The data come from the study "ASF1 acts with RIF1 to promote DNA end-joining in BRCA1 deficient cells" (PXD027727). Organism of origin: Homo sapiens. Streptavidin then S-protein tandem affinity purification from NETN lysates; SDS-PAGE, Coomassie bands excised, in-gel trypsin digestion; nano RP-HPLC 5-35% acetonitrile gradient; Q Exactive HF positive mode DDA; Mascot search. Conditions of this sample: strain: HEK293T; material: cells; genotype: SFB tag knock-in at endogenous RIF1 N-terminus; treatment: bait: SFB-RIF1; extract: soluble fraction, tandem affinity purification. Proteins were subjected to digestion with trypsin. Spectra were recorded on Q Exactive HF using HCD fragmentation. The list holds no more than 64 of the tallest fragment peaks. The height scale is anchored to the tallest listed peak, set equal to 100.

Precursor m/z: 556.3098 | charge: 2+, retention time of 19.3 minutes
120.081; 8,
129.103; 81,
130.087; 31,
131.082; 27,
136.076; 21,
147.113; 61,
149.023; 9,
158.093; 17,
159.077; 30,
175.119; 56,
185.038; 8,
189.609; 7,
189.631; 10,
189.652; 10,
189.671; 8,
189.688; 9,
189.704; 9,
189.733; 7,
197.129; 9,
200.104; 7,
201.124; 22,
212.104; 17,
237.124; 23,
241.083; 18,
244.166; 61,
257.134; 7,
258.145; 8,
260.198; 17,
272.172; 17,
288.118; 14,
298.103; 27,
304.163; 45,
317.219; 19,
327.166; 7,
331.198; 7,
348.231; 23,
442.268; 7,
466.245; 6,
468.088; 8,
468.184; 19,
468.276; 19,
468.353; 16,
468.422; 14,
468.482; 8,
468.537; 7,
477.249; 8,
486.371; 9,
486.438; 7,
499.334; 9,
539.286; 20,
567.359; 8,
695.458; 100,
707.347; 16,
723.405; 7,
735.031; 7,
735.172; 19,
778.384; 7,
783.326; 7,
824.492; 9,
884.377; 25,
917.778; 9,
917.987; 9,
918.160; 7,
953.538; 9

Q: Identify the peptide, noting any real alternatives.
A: SAEEPVVRPK
Est. probability: 99%

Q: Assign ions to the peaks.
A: {"y1-H2O": 129.103, "y1-NH3": 130.087, "a2": 131.082, "y1": 147.113, "b2": 159.077, "y2": 244.166, "b3": 288.118, "y6++": 348.231, "y8-H2O++": 468.276, "y4": 499.334, "y6": 695.458, "y7": 824.492, "y8": 953.538}

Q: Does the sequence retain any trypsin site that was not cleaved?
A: None.

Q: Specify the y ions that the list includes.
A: y1, y2, y4, y6, y7 and y8.